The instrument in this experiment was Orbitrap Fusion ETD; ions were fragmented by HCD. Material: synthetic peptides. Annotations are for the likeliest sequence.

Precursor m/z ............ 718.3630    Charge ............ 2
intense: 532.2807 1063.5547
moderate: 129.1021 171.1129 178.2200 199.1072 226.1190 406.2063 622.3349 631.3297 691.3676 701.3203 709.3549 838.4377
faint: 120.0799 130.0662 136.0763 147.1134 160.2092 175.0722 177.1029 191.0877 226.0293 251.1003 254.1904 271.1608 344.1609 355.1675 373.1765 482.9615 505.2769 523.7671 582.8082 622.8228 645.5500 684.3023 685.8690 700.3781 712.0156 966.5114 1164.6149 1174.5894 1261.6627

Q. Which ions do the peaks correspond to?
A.
y4 406.2063
y5 505.2769
y7 691.3676
y8 838.4377
y9 966.5114
y10 1063.5547
y10²⁺ 532.2807
y11 1164.6149
y11²⁺ 582.8082
y12 1261.6627
y12²⁺ 631.3297
b2 175.0722
b4 373.1765
b12 1174.5894
y10-NH3²⁺ 523.7671
y12-H2O²⁺ 622.3349
y12-NH3²⁺ 622.8228
b4-H2O 355.1675
prec-H2O²⁺ 709.3549
internal-PT-CO 171.1129
internal-PT 199.1072
internal-PQ 226.1190
imm F 120.0799

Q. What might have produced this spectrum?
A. SSPTPQFSVVGSSR, 0.99

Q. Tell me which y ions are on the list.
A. y4, y5, y7, y8, y9, y10, y11 and y12.